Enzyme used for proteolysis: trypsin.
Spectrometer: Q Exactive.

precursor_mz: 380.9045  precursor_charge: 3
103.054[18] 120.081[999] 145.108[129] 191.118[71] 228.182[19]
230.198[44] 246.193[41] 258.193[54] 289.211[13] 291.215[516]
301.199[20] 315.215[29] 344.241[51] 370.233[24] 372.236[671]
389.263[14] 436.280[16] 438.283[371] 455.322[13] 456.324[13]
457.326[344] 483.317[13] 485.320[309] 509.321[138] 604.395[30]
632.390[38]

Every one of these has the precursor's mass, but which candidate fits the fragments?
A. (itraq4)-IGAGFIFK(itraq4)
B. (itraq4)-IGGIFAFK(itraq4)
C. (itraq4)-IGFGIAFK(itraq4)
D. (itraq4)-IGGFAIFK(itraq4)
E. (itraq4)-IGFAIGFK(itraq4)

Candidate B, (itraq4)-IGGIFAFK(itraq4). Matched b and y ion counts: 4 for A, 8 for B, 6 for C, 5 for D and 4 for E.

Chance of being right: 99%
What each peak is:
120.081,immonium F
372.236,b3
291.215,y1
438.283,y2
457.326,a4
485.320,b4
509.321,y3
145.108,intact tag
258.193,b1
344.241,a3
230.198,a1
632.390,b5
604.395,a5
315.215,b2